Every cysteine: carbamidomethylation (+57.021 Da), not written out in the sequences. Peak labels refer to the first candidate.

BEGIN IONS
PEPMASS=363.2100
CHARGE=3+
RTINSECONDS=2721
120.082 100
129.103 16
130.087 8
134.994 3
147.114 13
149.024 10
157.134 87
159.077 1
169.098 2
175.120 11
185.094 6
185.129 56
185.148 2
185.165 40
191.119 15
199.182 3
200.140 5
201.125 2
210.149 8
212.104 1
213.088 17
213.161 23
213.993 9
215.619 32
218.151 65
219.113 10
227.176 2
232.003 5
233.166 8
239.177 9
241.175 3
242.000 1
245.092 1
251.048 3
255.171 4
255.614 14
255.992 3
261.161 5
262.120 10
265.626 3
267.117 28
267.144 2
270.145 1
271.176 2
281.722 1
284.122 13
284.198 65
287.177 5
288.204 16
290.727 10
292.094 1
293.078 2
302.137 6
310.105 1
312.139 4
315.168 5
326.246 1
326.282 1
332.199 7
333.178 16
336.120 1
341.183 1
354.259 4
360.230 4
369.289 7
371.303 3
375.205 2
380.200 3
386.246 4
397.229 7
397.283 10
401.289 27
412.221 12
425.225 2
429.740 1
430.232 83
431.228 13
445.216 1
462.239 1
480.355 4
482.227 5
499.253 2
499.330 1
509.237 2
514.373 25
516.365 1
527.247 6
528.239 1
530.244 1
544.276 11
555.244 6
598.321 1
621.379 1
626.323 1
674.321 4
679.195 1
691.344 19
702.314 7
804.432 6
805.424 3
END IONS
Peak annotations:
147.11 → y1
218.15 → y2
333.18 → y3
430.23 → y4
215.62 → y4++
544.28 → y5
691.34 → y6
804.43 → y7
185.13 → b2
284.20 → b3
397.28 → b4
129.10 → y1-H2O
130.09 → y1-NH3
200.14 → y2-H2O
201.13 → y2-NH3
315.17 → y3-H2O
412.22 → y4-H2O
527.25 → y5-NH3
674.32 → y6-NH3
157.13 → a2
369.29 → a4
185.09 → int. PD-CO
185.17 → int. IV-CO
212.10 → int. NP
213.09 → int. PD
213.16 → int. IV
233.17 → int. LF-CO
261.16 → int. LF
262.12 → int. FN
326.25 → int. IVL
360.23 → int. VLF
375.21 → int. LFN
120.08 → Imm-F
Putative peptide: AIVLFNPDAK
Posterior probability: 0.90
Mods: none
Molecular formula: C51H82N12O14
Calculated monoisotopic mass: 1086.6073 Da
Mass error: +0.8 ppm
Protein's organism: Homo sapiens
Neutral mass: 1086.608 Da

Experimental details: The sample was prepared from Homo sapiens. Proteolysis: trypsin. Dissociation method: HCD.